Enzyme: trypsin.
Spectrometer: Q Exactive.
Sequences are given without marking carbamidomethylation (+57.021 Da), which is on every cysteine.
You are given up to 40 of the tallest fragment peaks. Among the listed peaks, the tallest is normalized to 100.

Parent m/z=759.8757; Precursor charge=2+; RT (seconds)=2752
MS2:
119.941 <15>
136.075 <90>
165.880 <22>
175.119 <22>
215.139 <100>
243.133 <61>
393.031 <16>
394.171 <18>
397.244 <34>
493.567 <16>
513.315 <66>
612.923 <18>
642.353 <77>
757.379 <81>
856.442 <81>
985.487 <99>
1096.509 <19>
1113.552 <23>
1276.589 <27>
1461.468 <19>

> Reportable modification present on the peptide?
Nope.

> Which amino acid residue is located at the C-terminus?
R (arginine).

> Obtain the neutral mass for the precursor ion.
Evaluating 2 × (m/z − 1.00728) gives 1517.737 Da.

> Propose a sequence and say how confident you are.
LEYQEVDEPQIR
Probability: 0.99

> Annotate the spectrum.
y1 +R 175.119, y4 +PQI 513.315, y5 +E 642.353, y6 +D 757.379, y7 +V 856.442, y8 +E 985.487, y9 +Q 1113.552, b2 +LE 243.133, y9-NH3 1096.509, a2 215.139, immonium Y 136.075

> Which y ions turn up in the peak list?
y1, y4, y5, y6, y7, y8 and y9.